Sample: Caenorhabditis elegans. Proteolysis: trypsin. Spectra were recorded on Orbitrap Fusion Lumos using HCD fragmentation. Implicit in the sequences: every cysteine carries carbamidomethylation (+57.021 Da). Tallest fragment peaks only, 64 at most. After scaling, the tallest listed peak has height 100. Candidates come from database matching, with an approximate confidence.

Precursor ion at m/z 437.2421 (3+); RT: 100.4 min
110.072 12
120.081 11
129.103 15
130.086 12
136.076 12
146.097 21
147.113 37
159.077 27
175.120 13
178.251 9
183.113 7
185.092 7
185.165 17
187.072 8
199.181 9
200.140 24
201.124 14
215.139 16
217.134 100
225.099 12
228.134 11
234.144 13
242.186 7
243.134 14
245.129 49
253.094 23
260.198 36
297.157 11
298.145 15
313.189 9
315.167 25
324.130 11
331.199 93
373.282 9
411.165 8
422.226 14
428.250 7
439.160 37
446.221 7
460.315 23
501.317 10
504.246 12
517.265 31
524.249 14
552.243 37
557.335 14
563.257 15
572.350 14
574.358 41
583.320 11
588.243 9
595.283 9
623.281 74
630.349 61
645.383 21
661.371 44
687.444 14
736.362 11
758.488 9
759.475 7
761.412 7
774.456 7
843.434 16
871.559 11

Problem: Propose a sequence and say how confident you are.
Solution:
1) DADHLAINSLIK, 99%

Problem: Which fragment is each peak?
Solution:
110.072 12 immonium H
120.081 11 ?
129.103 15 y1-18
130.086 12 y1-17
136.076 12 ?
146.097 21 ?
147.113 37 y1
159.077 27 a2
175.120 13 ?
178.251 9 ?
183.113 7 ?
185.092 7 ?
185.165 17 ?
187.072 8 b2
199.181 9 ?
200.140 24 ?
201.124 14 ?
215.139 16 ?
217.134 100 ?
225.099 12 ?
228.134 11 ?
234.144 13 ?
242.186 7 y2-18
243.134 14 ?
245.129 49 ?
253.094 23 ?
260.198 36 y2
297.157 11 int. INS-18
298.145 15 ?
313.189 9 ?
315.167 25 int. INS
324.130 11 int. ADH
331.199 93 ?
373.282 9 y3
411.165 8 a4
422.226 14 ?
428.250 7 int. INSL
439.160 37 b4
446.221 7 ?
460.315 23 y4
501.317 10 ?
504.246 12 ?
517.265 31 ?
524.249 14 a5
552.243 37 b5
557.335 14 y5-17
563.257 15 ?
572.350 14 ?
574.358 41 y5
583.320 11 ?
588.243 9 ?
595.283 9 a6
623.281 74 b6
630.349 61 ?
645.383 21 ?
661.371 44 ?
687.444 14 y6
736.362 11 b7
758.488 9 ?
759.475 7 ?
761.412 7 ?
774.456 7 ?
843.434 16 ?
871.559 11 y8